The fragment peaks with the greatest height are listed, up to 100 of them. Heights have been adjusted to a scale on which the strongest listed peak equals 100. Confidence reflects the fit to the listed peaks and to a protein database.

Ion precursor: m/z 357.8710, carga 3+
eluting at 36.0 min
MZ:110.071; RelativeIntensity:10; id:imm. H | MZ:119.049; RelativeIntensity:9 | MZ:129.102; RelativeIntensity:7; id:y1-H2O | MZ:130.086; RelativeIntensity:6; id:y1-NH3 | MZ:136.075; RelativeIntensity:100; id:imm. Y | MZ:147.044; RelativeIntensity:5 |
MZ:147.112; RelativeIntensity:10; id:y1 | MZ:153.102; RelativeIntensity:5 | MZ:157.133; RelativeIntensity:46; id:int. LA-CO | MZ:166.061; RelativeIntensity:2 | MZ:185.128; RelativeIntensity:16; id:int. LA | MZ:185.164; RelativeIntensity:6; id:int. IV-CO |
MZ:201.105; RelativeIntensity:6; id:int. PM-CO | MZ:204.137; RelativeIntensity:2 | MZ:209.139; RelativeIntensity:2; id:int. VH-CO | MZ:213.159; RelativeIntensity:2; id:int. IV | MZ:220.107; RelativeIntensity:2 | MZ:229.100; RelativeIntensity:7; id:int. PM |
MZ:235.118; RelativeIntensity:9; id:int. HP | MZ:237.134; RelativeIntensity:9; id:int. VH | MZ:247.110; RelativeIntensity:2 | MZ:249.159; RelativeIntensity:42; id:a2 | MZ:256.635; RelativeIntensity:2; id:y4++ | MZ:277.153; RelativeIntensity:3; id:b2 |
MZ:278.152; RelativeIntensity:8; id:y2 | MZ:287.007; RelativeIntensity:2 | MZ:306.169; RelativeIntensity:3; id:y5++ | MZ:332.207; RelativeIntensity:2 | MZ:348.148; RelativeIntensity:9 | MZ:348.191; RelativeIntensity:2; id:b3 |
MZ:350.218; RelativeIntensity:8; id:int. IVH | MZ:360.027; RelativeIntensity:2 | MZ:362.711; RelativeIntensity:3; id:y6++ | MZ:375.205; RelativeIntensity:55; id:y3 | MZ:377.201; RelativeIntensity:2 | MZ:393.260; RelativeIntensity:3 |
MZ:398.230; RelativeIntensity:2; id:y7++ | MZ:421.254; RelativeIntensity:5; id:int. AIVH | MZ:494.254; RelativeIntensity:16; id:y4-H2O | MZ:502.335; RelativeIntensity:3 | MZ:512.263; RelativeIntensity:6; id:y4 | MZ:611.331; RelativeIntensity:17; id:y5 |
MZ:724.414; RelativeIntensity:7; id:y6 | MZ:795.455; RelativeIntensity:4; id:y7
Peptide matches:
1. YLAIVHPMK, probability 99%
Molecular formula: C51H82N12O11S | Calculated mass: 1070.5947 Da | Mass error: -3.3 ppm | Bond coverage: 7 of 8 | Taxon: Homo sapiens | Observed mass: 1070.591 Da | Residues the ladder does not order: Y1-L2

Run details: The sample derives from Homo sapiens. Digestion protease: trypsin. Ions fragmented via HCD.